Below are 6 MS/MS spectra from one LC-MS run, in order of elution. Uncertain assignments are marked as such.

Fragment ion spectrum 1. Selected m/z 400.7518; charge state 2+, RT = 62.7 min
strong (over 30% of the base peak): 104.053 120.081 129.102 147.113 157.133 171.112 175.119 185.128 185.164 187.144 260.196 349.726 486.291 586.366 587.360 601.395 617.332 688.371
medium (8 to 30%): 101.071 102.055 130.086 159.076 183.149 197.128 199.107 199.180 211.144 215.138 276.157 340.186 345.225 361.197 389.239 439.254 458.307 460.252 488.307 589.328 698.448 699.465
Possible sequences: {"TPLVELK with an M+1 precursor": "50%", "TPIVELK with an M+1 precursor": "50%"}
The sequence fits with Ile and with Leu.
Annotated peaks for the leading candidate: 102.055 -> Imm-E; 129.102 -> y1-H2O; 130.086 -> y1-NH3; 147.113 -> y1; 171.112 -> a2; 199.107 -> b2; 260.196 -> y2; 349.726 -> y6++; 389.239 -> y3; 439.254 -> int(PLVE); 488.307 -> y4; 601.395 -> y5; 698.448 -> y6

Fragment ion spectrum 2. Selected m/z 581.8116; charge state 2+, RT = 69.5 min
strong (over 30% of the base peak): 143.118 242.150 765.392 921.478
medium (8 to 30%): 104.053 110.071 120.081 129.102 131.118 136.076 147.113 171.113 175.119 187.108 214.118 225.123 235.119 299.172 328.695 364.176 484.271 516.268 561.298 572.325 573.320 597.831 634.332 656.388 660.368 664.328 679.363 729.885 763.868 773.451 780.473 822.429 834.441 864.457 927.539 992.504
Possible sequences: {"TSAELVDTLGR with an M+1 precursor": "85%"}
Annotated peaks: 175.119 -> y1; 561.298 -> y5; 660.368 -> y6; 773.451 -> y7

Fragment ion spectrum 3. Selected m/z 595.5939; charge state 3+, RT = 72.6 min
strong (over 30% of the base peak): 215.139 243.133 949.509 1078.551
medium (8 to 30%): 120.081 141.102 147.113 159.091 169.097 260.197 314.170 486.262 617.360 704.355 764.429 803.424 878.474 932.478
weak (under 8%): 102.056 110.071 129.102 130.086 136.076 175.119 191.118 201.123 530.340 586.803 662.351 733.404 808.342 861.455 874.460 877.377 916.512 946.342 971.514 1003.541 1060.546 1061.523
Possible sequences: unidentified

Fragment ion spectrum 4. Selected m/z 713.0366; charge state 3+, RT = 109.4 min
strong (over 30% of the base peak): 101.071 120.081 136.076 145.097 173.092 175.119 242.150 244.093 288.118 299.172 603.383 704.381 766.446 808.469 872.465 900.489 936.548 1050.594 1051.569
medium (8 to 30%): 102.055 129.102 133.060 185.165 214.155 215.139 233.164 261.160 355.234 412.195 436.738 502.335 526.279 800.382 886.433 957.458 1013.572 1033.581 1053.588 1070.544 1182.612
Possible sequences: {"TADVADNLSAQNGLYTTLIR with an M+1 precursor": "85%"}
Annotated peaks: 101.071 -> Imm-Q; 136.076 -> Imm-Y; 145.097 -> a2; 173.092 -> b2; 175.119 -> y1; 288.118 -> b3; 502.335 -> y4; 603.383 -> y5; 766.446 -> y6; 800.382 -> b8; 936.548 -> y8; 1050.594 -> y9

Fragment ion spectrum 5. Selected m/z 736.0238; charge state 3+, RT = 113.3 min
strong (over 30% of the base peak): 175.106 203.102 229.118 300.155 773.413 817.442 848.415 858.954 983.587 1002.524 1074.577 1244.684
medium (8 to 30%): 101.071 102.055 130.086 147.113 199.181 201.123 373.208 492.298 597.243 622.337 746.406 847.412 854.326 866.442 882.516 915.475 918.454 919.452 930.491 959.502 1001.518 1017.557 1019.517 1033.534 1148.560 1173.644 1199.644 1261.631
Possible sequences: {"IIAEGGSAGGMLM[Oxidation]GAIANMAPEK with an M+1 precursor": "55%"}
Annotated peaks: 102.055 -> Imm-E; 130.086 -> y1-NH3; 147.113 -> y1; 199.181 -> a2; 373.208 -> y3; 1001.518 -> y10; 1002.524 -> y10 isotope; 1148.560 -> y11; 1261.631 -> y12

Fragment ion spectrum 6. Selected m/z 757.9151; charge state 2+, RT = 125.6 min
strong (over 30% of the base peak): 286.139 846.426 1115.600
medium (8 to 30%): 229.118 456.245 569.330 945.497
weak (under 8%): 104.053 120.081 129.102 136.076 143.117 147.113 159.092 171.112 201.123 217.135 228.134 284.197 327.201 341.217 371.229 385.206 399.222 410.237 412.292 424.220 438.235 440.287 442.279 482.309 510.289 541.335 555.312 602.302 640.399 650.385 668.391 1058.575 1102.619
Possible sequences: {"DLGIGLVPFC[Carbamidomethyl]PLGR with an M+1 precursor": "99%"}
Annotated peaks: 120.081 -> Imm-F; 143.117 -> int(LG-CO); 171.112 -> int(LG); 201.123 -> a2; 228.134 -> int(GIG); 229.118 -> b2; 284.197 -> int(LGI); 286.139 -> b3; 341.217 -> int(LGIG); 371.229 -> a4; 399.222 -> b4; 438.235 -> b5-H2O; 442.279 -> y4; 456.245 -> b5; 541.335 -> a6; 569.330 -> b6; 602.302 -> y5; 640.399 -> a7; 650.385 -> b7-H2O; 668.391 -> b7; 846.426 -> y7; 945.497 -> y8; 1058.575 -> y9; 1115.600 -> y10

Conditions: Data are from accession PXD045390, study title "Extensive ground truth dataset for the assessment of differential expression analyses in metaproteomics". Proteins were digested with trypsin. Mass spectrometer Orbitrap Exploris 480, fragmentation HCD.